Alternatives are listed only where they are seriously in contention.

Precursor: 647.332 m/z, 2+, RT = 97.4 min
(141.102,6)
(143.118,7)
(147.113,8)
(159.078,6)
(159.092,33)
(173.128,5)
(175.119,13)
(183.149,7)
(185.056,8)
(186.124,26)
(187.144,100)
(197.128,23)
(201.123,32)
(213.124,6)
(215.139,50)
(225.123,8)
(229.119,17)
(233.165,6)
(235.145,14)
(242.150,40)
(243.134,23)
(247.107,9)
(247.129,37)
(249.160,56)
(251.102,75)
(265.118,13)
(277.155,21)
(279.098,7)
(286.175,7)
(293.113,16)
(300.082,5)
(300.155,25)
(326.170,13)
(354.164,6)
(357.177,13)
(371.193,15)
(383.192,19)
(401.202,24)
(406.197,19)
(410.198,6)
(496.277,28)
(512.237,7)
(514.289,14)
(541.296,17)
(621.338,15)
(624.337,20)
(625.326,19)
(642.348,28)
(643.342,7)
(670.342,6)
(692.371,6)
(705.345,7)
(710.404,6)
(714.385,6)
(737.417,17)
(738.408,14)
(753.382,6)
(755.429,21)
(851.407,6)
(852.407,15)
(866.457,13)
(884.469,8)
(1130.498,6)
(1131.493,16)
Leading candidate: TLADLQLEYLD
Certainty: firm, 99%
Also possible: none found
Mods: none
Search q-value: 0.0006
Measured neutral mass: 1292.649 Da
Peptide ends: one end was not made by the enzyme
Residues the ladder does not order: T1-L2, L10-D11
Identified fragments: 187.144: a2 | 197.128: b2-H2O | 215.139: b2 | 225.123: internal-LE-H2O | 229.119: y2-H2O | 242.150: internal-LQ | 243.134: internal-LE | 247.129: y2 | 249.160: internal-YL-CO | 265.118: internal-EY-CO | 277.155: internal-YL | 286.175: b3 | 293.113: internal-EY | 300.155: internal-LAD | 357.177: internal-DLQ | 371.193: internal-QLE | 383.192: b4-H2O | 401.202: b4 | 406.197: internal-LEY | 410.198: y3 | 496.277: b5-H2O | 514.289: b5 | 624.337: b6-H2O | 625.326: b6-NH3 | 642.348: b6 | 737.417: b7-H2O | 738.408: b7-NH3 | 755.429: b7 | 866.457: b8-H2O | 884.469: b8

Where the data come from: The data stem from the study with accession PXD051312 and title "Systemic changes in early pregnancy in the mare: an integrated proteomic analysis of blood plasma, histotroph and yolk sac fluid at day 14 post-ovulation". The sample comes from Equus caballus. The proteins underwent trypsin digestion. Fragmentation = HCD.